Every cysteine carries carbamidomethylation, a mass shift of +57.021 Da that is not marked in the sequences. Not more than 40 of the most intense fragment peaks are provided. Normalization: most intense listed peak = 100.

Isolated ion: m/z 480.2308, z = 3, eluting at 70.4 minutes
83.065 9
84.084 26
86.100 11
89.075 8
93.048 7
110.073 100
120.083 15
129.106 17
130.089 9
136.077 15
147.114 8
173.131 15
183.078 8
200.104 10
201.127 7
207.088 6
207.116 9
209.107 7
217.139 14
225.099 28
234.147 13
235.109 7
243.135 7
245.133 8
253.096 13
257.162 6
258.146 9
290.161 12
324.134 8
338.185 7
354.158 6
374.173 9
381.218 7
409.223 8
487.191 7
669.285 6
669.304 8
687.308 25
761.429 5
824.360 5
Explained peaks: 110.073 -> imm(H); 225.099 -> b2; 687.308 -> b6; 173.131 -> internal-SL-28; 136.077 -> imm(Y); 120.083 -> imm(F); 253.096 -> internal-DH; 234.147 -> y2; 86.100 -> imm(L/I); 130.089 -> y1-17; 207.116 -> internal-AY-28; 409.223 -> b4; 324.134 -> internal-DHA; 147.114 -> y1; 669.304 -> b6-18; 209.107 -> internal-HA; 338.185 -> b3; 381.218 -> y3; 235.109 -> internal-AY; 201.127 -> internal-SL; 207.088 -> b2-18; 824.360 -> b7
Sequence: HSLAYDHAYFSK, near certain, 99%
Modifications: none
Chemical formula: C67H91N17O19
Precursor error: +2.0 ppm
Intensity explained: 65%
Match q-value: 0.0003
Observed mass: 1437.671 Da

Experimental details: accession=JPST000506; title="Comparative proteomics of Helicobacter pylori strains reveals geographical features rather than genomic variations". Sample details: organism: Helicobacter pylori. Protease used: trypsin.